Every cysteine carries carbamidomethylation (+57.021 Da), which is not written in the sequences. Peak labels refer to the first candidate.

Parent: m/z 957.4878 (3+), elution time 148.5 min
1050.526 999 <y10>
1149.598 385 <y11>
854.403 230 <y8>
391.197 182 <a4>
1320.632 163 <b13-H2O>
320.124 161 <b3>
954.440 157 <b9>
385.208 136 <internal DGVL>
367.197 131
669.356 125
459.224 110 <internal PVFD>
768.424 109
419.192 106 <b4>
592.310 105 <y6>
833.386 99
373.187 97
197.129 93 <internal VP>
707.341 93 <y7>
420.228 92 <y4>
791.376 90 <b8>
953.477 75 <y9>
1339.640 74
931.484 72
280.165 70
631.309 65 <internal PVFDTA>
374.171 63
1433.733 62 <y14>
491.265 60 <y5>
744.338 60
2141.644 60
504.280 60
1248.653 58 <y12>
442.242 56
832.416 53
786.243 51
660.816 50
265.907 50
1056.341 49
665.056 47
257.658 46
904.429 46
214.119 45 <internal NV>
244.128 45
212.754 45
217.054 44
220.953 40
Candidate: FDGVLGMAYPSISVANVVPVFDTAMAAK [99%]
Modifications: none
Precursor error: +0.7 ppm
Backbone bonds with an ion: 14 of 27
Source protein: Cathepsin D-like (napsa, A0A671WI31)
Protein positions: 182-209
Organism: Sparus aurata
Measured neutral mass: 2869.442 Da
Stretches of unproven order: F1-G3, L5-A8, P10-V14, A15-N16, M25-K28

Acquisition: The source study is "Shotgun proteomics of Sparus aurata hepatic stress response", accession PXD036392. Species sampled: Sparus aurata. Conditions of this sample: material: liver; trial: hypoxia; time: 48 h. The digesting enzyme was trypsin. Analysis was carried out on Q Exactive.